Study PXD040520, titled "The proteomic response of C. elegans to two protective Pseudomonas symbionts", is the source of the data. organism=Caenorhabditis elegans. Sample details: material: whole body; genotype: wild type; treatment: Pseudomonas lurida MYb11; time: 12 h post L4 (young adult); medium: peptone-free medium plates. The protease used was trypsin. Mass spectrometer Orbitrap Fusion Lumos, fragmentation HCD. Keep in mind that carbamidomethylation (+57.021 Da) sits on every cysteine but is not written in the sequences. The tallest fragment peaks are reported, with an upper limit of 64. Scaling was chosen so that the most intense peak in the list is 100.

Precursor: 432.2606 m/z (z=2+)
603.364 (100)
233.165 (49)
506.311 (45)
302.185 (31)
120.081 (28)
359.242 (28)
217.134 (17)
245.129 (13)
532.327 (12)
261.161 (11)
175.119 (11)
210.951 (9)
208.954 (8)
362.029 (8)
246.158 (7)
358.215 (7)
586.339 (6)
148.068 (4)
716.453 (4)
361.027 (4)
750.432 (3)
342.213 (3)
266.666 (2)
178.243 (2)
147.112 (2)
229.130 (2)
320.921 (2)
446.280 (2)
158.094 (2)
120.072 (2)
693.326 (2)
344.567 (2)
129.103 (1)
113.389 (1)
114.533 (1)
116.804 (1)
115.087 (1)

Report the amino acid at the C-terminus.
Arginine, i.e. R.

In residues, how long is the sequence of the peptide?
Residue count: 7.

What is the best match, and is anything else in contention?
LFPFIAR, 0.99

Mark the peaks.
175.119 is y1 +R, 246.158 is y2 +A, 359.242 is y3 +I, 506.311 is y4 +F, 603.364 is y5 +P, 302.185 is y5^2, 750.432 is y6 +F, 261.161 is b2 +LF, 358.215 is b3 +P, 158.094 is y1-17, 229.130 is y2-17, 342.213 is y3-17, 586.339 is y5-17, 233.165 is a2, 217.134 is int FP-28, 245.129 is int FP, 120.081 is Imm-F

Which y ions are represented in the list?
y1, y2, y3, y4, y5 and y6.

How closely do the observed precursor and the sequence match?
That is an error of +0.2 ppm, since the calculated m/z is 432.2605.

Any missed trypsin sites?
None were missed.